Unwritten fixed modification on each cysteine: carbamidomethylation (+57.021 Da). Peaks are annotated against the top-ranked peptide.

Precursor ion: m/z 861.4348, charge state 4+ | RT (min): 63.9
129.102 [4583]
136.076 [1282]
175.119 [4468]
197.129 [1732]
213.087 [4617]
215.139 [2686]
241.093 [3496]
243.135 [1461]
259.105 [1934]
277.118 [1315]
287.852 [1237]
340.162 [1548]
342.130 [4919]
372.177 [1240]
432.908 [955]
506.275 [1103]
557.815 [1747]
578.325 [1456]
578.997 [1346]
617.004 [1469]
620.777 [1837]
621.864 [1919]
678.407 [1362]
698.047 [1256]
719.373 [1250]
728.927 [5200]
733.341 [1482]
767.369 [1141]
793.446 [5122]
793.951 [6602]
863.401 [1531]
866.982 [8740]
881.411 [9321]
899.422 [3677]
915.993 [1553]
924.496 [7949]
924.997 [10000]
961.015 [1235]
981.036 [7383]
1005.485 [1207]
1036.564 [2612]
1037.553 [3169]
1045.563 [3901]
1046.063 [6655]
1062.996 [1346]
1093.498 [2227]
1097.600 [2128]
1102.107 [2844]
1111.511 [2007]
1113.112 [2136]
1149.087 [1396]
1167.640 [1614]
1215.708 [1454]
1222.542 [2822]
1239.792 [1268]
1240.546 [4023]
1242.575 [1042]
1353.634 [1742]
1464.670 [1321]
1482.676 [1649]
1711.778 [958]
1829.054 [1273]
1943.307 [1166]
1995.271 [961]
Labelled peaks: 175.119 -> y1 | 557.815 -> y9 2+ | 621.864 -> y10 2+ | 678.407 -> y11 2+ | 728.927 -> y12 2+ | 793.446 -> y13 2+ | 866.982 -> y14 2+ | 578.325 -> y14 3+ | 924.496 -> y15 2+ | 981.036 -> y16 2+ | 1045.563 -> y17 2+ | 1102.107 -> y18 2+ | 899.422 -> b8 | 1111.511 -> b10 | 1240.546 -> b11 | 620.777 -> b11 2+ | 1353.634 -> b12 | 1482.676 -> b13 | 1097.600 -> y9-NH3 | 915.993 -> y15-NH3 2+ | 1036.564 -> y17-H2O 2+ | 767.369 -> b7-H2O | 881.411 -> b8-H2O | 1093.498 -> b10-H2O | 1222.542 -> b11-H2O | 1464.670 -> b13-H2O | 197.129 -> TL-H2O internal | 213.087 -> PD internal | 215.139 -> TL internal | 243.135 -> EI internal | 277.118 -> FE internal | 342.130 -> PDE internal | 372.177 -> EIE internal | 793.951 -> y13 2+ iso1 | 924.997 -> y15 2+ iso1 | 1046.063 -> y17 2+ iso1
Hits:
  EPSLRDSNPDEIEIDFETLKPTTLRELER	very likely, 90%
Molecular formula: C148H240N40O54 | Theoretical neutral mass: 3441.7264 Da | Protein match: Bromodomain-containing protein 3 (BRD3, Q15059) | Position in protein: 603-631 | Observed mass: 3441.710 Da

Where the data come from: In terms of species, the sample is from Homo sapiens. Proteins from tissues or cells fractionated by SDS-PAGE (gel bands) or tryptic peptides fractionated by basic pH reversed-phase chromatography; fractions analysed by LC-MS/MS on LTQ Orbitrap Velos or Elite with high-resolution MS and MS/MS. The sample: clinical group: histologically normal; time: fetal; material: ovary; extract: basic reversed-phase peptide fractionation; method: basic reversed-phase fractionation, LTQ Orbitrap Elite; fraction: 10. Protein digestion was performed with trypsin. The experiment used HCD for fragmentation.